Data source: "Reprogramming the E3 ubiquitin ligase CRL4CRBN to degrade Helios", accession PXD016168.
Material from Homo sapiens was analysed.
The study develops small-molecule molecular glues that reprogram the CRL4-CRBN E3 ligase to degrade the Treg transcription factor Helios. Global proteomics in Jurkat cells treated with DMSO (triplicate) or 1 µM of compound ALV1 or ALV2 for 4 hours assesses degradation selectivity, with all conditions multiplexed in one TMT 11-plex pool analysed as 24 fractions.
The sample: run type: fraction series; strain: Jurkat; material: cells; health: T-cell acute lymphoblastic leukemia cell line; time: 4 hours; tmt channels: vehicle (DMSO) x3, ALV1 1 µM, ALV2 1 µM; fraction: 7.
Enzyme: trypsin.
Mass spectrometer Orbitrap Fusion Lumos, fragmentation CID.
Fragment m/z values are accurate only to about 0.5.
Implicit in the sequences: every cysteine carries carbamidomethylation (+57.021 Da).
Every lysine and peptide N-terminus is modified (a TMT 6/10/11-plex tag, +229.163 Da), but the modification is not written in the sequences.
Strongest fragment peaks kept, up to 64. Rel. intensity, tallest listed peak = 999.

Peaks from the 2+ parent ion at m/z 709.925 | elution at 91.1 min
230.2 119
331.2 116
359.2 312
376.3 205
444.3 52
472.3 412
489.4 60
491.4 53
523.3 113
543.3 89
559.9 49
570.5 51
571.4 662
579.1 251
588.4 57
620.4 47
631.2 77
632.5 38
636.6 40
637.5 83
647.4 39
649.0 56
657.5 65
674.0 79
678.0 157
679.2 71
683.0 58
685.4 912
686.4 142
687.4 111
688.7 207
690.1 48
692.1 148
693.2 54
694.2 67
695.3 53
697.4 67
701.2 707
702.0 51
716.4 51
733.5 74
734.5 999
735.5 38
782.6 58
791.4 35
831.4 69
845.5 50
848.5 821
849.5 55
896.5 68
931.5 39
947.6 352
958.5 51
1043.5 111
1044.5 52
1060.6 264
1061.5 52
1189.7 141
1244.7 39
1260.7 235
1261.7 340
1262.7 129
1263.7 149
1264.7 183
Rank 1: ELVNPNFK [0.99]
Chemical formula: C60[13C]8H109N13[15N]2O17
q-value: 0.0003
Protein match: Retinoblastoma-like protein 2 (RBL2, Q08999)
Peak annotations: 376.3 [y1] | 523.3 [y2] | 637.5 [y3] | 734.5 [y4] | 848.5 [y5] | 947.6 [y6] | 1060.6 [y7] | 359.2 [b1] | 472.3 [b2] | 571.4 [b3] | 685.4 [b4] | 782.6 [b5] | 896.5 [b6] | 1043.5 [b7] | 620.4 [y3-NH3] | 716.4 [y4-H2O] | 831.4 [y5-NH3] | 331.2 [a1] | 444.3 [a2] | 543.3 [a3] | 701.2 [p-H2O²⁺] | 686.4 [b4 M+1] | 735.5 [y4 M+1] | 849.5 [y5 M+1] | 1044.5 [b7 M+1] | 1061.5 [y7 M+1]